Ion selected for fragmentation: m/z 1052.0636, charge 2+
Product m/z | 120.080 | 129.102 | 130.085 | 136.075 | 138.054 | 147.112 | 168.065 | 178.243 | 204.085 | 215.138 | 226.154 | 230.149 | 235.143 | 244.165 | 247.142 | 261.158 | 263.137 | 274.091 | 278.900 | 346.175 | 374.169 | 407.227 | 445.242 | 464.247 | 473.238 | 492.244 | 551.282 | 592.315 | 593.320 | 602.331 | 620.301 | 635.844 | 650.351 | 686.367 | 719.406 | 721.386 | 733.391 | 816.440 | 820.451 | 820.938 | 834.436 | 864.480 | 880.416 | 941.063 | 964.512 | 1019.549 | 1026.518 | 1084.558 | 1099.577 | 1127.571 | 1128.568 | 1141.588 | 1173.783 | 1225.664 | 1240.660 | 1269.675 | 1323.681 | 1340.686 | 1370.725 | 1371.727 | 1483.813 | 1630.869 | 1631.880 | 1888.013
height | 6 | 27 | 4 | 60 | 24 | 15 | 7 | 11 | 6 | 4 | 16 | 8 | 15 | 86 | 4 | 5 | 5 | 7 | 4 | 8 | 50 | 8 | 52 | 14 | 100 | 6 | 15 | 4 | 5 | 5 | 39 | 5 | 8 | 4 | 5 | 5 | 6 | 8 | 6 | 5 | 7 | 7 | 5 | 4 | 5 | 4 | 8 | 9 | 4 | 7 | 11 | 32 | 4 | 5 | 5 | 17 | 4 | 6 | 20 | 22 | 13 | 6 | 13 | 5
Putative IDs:
* (-17.03)-QVYVFLTKGGYTLVSGYPK - firm
Monoisotopic mass: 2102.1088 Da; Cleavages seen: 15 of 18; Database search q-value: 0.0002; Protein: Hemopexin (HPX, P02790); Protein's organism: Homo sapiens; Neutral mass: 2102.113 Da; Residues whose order the peaks leave open: Q1-Y3, G10-Y11
Fragment annotation:
147.112	y1
244.165	y2
407.227	y3
464.247	y4
551.282	y5
650.351	y6
864.480	y8
1084.558	y10
1141.588	y11
1269.675	y12
1370.725	y13
1483.813	y14
1630.869	y15
374.169	b3
473.238	b4
620.301	b5
733.391	b6
834.436	b7
1019.549	b9
1340.686	b12
129.102	y1-H2O
130.085	y1-NH3
226.154	y2-H2O
346.175	a3
445.242	a4
215.138	int LT
230.149	int TK
235.143	int VY-CO
247.142	int VF
261.158	int FL
263.137	int VY
120.080	Imm-F
136.075	Imm-Y
1371.727	y13 M+1

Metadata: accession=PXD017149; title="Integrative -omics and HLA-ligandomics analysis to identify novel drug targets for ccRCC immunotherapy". Sample species: Homo sapiens. Conditions of this sample: material: tumor tissue; clinical group: clear cell renal cell carcinoma; extract: HLA class II peptides (Tü39 and L243 immunoprecipitation). Protease digestion: not performed. Note that the data were acquired on LTQ Orbitrap with HCD fragmentation.